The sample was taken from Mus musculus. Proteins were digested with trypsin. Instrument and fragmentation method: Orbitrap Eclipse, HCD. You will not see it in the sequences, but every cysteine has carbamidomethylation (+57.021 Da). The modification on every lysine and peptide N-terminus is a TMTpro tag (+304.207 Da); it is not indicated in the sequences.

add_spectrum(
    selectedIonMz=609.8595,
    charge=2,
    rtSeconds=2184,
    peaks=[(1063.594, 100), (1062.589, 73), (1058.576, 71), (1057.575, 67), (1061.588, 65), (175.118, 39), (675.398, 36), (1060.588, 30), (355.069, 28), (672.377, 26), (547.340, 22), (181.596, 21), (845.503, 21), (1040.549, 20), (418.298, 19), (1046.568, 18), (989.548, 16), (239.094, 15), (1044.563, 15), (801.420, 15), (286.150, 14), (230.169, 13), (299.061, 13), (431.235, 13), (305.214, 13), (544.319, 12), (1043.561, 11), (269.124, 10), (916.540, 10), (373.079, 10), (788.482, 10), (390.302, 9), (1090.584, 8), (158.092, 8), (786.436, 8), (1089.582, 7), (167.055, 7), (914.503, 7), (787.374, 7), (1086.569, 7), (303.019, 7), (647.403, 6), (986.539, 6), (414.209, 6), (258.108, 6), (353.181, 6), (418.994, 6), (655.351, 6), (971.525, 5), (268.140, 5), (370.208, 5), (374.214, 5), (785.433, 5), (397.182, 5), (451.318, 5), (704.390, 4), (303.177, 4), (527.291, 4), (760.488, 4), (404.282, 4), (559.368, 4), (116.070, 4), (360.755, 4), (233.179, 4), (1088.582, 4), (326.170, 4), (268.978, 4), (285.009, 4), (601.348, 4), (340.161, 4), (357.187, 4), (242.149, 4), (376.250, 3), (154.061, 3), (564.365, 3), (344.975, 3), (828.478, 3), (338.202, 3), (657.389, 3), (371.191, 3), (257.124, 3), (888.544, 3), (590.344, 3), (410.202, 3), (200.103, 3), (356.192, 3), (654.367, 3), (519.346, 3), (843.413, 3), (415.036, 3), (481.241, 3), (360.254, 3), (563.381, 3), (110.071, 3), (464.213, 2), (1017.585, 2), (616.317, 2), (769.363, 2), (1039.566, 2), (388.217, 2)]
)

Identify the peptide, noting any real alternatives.
1) LEQLGAQR (confident)

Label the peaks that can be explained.
175.118,y1 +R
303.177,y2 +Q
374.214,y3 +A
431.235,y4 +G
544.319,y5 +L
672.377,y6 +Q
801.420,y7 +E
418.298,b1 +L
547.340,b2 +E
675.398,b3 +Q
788.482,b4 +L
845.503,b5 +G
916.540,b6 +A
158.092,y1-NH3
286.150,y2-NH3
357.187,y3-NH3
414.209,y4-NH3
527.291,y5-NH3
655.351,y6-NH3
657.389,b3-H2O
828.478,b5-NH3
390.302,a1
519.346,a2
647.403,a3
760.488,a4
888.544,a6
601.348,prec-NH3^2+
242.149,int LGA
257.124,int GAQ
353.181,int EQL-H2O
370.208,int QLGA
371.191,int EQL
305.214,intact tag

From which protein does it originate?
NADPH--cytochrome P450 reductase (Por, P37040), residues 192 to 199.

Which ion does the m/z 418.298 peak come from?
m/z 418.298 is labelled b1, which refers to the first residue (L), charge 1+.